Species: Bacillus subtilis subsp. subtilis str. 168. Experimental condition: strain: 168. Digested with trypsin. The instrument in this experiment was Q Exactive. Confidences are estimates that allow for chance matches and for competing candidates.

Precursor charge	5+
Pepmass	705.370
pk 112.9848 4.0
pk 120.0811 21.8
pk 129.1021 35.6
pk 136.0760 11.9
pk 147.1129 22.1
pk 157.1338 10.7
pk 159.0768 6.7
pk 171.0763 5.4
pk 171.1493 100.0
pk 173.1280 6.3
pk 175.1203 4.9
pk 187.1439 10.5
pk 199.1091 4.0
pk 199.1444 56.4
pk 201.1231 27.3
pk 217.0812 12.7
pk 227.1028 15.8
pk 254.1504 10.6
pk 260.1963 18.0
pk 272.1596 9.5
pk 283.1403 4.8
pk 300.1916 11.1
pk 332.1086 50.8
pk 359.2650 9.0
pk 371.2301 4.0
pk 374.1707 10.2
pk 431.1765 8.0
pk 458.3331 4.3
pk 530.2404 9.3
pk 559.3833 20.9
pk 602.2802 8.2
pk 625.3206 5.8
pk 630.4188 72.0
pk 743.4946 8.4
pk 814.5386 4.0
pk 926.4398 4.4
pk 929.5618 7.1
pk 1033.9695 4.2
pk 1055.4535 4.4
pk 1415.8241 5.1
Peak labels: a2 at 171.1493; y6 at 630.4188; b2 at 199.1444; int. TDD at 332.1086; y1-H2O at 129.1021; int. VT at 201.1231; y1 at 147.1129; imm. F at 120.0811; y5 at 559.3833; y2 at 260.1963; int. PE at 227.1028; int. TD at 217.0812; imm. Y at 136.0760; b3 at 300.1916; int. ATV-H2O at 254.1504; int. PEF at 374.1707; int. ATV at 272.1596; b5 at 530.2404; y3 at 359.2650; y7 at 743.4946; int. PEFID at 602.2802; int. VTDD at 431.1765; y9 at 929.5618; int. AS at 159.0768; int. VT-CO at 173.1280; b6-H2O at 625.3206; y13 at 1415.8241; int. PNA at 283.1403; y4 at 458.3331; int. ATVV at 371.2301; int. PE-CO at 199.1091; y8 at 814.5386
Sequence: VVTDDIGASYYRPEMPNAKPEFIDALATVVLK
Confidence: 90%
Elemental formula: C160H252N38O49S
Monoisotopic mass: 3521.8116 Da
Matched intensity: 93%
Protein match: Coproporphyrin III ferrochelatase (cpfC, P32396)
Position in protein: 275-306
Protein's organism: Bacillus subtilis
Measured neutral mass: 3521.814 Da